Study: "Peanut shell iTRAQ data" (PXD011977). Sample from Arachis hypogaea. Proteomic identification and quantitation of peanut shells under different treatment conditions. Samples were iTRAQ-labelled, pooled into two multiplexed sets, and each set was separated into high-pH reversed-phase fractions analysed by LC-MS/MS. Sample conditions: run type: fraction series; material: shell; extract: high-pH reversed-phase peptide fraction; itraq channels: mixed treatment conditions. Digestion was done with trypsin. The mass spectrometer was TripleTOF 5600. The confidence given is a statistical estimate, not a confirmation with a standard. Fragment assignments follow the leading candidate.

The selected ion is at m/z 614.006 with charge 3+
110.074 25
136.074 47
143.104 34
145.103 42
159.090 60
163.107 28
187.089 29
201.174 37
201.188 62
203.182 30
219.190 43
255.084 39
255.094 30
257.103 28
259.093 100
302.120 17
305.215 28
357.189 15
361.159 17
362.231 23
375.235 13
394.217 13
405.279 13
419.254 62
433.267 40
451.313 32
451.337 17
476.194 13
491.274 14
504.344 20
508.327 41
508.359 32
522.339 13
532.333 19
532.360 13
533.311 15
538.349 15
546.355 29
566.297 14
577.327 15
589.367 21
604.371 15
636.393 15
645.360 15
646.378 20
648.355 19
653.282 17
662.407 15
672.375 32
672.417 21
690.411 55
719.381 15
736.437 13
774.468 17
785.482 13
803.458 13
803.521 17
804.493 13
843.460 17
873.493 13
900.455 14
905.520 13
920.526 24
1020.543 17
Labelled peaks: immonium W = 159.09 | b1 = 419.25 | y1 = 451.31 | a2 = 504.34 | y2 = 508.33 | b2 = 532.33 | b3 = 589.37 | a4 = 662.41 | b4 = 690.41 | y4 = 736.44 | b5-18 = 785.48 | y6-17 = 1020.54
Top candidate: (itraq8)-NLGTLWDDLGK(itraq8)
P(correct): 99%
Monoisotopic mass: 1839.0352 Da; Matched intensity: 23%; Bonds covered: 7 of 10; Measured neutral mass: 1838.996 Da